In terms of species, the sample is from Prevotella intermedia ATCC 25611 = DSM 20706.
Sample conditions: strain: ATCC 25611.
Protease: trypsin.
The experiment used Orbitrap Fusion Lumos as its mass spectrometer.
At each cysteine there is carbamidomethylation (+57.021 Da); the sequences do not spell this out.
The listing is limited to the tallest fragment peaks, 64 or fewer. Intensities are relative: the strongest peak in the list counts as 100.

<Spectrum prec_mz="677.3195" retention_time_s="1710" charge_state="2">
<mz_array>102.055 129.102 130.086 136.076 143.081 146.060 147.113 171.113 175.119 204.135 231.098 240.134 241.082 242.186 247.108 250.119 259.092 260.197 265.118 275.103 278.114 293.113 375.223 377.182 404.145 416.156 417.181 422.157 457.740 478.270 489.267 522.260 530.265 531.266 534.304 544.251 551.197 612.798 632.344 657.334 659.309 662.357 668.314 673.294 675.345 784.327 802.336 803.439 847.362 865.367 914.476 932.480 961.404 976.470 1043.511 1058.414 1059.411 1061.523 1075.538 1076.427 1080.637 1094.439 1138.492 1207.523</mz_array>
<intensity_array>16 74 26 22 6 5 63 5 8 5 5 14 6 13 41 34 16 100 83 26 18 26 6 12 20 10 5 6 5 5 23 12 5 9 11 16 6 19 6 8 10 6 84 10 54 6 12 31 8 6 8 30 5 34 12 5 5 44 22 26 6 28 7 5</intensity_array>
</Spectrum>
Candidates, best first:
#1 EYEEKWNDLK, 99%
Monoisotopic mass: 1352.6248 Da
Bond coverage: 9 of 9
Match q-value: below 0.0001
Ion assignments: y1 (147.113); y2 (260.197); y3 (375.223); y4 (489.267); y5 (675.345); y6 (803.439); y7 (932.480); y8 (1061.523); y8²⁺ (531.266); y9²⁺ (612.798); b2 (293.113); b3 (422.157); b4 (551.197); b6 (865.367); b8 (1094.439); b9 (1207.523); y1-H2O (129.102); y1-NH3 (130.086); y2-H2O (242.186); y5-H2O (657.334); y7-H2O (914.476); y7-H2O²⁺ (457.740); y8-H2O (1043.511); y8-H2O²⁺ (522.260); b2-H2O (275.103); b3-H2O (404.145); b6-H2O (847.362); b7-H2O (961.404); b8-H2O (1076.427); a1 (102.055); a2 (265.118); prec-H2O²⁺ (668.314); int(EE-CO) (231.098); int(EE-H2O) (241.082); int(EE) (259.092); int(WND) (416.156); int(KWND) (544.251); immonium Y (136.076)